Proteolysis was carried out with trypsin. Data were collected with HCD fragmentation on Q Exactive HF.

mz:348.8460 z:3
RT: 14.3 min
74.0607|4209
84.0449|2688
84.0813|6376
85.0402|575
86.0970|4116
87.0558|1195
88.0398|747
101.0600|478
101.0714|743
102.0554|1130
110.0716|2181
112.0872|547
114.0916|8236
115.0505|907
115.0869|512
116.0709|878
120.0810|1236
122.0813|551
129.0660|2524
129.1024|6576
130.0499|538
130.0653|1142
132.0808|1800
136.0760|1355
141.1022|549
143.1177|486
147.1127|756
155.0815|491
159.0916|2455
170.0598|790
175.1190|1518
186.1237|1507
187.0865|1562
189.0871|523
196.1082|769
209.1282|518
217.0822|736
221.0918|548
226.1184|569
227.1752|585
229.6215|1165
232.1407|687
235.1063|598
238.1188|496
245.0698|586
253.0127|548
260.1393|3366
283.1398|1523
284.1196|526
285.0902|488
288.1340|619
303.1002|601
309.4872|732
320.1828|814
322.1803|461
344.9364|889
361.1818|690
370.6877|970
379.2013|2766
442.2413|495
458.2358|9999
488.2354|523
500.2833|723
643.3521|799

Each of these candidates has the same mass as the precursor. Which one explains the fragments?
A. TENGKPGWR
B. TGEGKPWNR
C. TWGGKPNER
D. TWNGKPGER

D, namely TWNGKPGER.

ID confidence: very high, 98%
Peak identities: [(458.2358, "y4"), (84.0813, "immonium K-NH3"), (74.0607, "a1"), (260.1393, "a2"), (379.2013, "y7++"), (84.0449, "immonium E-H2O"), (159.0916, "immonium W"), (175.1190, "y1"), (87.0558, "immonium N"), (229.6215, "y4++"), (102.0554, "immonium E"), (370.6877, "y7-NH3++"), (643.3521, "y6"), (361.1818, "y3"), (288.1340, "b2"), (112.0872, "immonium R-NH3"), (322.1803, "y6++")]